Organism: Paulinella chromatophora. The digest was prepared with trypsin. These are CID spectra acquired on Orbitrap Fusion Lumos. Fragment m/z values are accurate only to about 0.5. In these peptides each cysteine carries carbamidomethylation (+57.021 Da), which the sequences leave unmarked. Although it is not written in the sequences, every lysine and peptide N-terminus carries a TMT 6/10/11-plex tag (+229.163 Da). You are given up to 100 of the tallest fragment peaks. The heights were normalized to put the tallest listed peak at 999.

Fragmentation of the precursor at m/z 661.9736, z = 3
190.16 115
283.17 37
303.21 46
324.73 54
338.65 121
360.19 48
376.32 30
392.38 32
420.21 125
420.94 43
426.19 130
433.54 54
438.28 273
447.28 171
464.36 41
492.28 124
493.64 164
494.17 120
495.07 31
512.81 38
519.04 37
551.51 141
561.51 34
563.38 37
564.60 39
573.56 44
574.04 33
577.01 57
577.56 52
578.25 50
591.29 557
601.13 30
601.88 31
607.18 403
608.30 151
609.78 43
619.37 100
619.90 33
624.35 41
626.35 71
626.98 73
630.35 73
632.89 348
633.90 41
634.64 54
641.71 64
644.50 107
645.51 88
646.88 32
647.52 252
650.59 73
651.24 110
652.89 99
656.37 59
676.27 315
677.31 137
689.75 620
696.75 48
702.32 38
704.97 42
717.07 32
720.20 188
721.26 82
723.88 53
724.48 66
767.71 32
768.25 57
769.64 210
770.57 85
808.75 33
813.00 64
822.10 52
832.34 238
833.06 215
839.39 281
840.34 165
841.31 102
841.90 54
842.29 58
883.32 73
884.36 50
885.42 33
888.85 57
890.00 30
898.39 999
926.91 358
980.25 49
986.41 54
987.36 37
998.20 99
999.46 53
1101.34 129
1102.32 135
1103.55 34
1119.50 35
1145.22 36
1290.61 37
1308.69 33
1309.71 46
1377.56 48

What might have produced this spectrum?
EM[Oxidation]AVYFDYICSGLGN
Conf.: firm, 98%

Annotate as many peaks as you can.
190.16 = y2, 303.21 = y3, 360.19 = y4, 447.28 = y5, 607.18 = y6, 720.20 = y7, 883.32 = y8, 998.20 = y9, 676.27 = b4, 338.65 = b4++, 839.39 = b5, 420.21 = b5++, 986.41 = b6, 1101.34 = b7, 551.51 = b7++, 632.89 = b8++, 1377.56 = b9, 689.75 = b9++, 769.64 = b10++, 898.39 = b13++, 926.91 = b14++, 832.34 = b12-H2O++, 608.30 = y6 isotope, 677.31 = b4 isotope, 721.26 = y7 isotope, 840.34 = b5 isotope, 884.36 = y8 isotope, 987.36 = b6 isotope

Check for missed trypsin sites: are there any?
Count: 0.